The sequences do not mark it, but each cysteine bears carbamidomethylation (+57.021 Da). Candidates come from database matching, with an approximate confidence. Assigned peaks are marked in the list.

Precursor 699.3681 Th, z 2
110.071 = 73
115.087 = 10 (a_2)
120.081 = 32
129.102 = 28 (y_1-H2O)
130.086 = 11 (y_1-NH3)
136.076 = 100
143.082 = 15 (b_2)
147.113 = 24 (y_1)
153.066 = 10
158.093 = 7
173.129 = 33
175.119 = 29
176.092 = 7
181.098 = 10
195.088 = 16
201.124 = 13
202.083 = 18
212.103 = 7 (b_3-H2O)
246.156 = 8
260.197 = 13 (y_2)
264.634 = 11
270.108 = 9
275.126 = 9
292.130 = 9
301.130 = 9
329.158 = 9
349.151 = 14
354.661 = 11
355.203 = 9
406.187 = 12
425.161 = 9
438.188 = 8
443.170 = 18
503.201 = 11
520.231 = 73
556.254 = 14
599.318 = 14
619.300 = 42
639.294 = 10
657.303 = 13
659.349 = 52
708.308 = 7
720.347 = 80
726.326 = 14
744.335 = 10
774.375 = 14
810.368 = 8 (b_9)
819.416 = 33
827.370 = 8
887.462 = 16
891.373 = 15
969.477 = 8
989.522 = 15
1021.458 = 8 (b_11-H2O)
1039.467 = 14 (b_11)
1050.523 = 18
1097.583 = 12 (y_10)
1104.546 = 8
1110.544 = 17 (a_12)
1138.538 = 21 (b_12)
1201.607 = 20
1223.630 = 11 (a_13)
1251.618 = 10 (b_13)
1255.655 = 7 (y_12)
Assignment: AASASESALQTVIK plus a sodium ion in place of a proton (+21.982 Da), site not determined (prob. 40%) or anything else (prob. 60%)

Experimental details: The analysed material came from Homo sapiens. Proteins were subjected to digestion with trypsin. The mass spectrometer used for acquisition was Q Exactive HF.